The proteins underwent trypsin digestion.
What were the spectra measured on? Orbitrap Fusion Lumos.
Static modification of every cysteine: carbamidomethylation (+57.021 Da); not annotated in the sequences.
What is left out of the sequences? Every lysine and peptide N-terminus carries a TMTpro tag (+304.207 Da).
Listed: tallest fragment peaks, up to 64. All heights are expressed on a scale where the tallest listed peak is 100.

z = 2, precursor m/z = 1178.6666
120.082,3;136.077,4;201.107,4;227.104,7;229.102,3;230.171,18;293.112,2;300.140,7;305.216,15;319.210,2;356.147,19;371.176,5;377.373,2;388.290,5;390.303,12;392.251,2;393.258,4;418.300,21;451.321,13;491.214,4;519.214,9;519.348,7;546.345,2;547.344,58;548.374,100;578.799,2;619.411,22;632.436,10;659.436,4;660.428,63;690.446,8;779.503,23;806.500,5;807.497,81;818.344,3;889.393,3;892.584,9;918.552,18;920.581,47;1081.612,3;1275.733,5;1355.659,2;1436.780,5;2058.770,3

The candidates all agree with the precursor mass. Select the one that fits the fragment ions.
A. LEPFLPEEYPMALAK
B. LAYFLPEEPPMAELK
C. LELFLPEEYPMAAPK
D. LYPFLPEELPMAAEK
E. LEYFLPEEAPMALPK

Chosen: C (LELFLPEEYPMAAPK). How many b and y ions match? 3 for A, 2 for B, 11 for C, 2 for D and 4 for E.

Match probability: 0.99
Annotated peaks: {"451.321": "y(1) +K", "548.374": "y(2) +P", "619.411": "y(3) +A", "690.446": "y(4) +A", "918.552": "y(6) +PM", "1081.612": "y(7) +Y", "418.300": "b(1) +L", "547.344": "b(2) +E", "660.428": "b(3) +L", "807.497": "b(4) +F", "920.581": "b(5) +L", "390.303": "a(1)", "519.348": "a(2)", "632.436": "a(3)", "779.503": "a(4)", "892.584": "a(5)", "201.107": "internal PM-CO", "227.104": "internal PE", "229.102": "internal PM", "293.112": "internal EY", "300.140": "internal PMA", "356.147": "internal PEE", "371.176": "internal PMAA", "519.214": "internal PEEY", "120.082": "F immonium", "136.077": "Y immonium", "305.216": "intact tag"}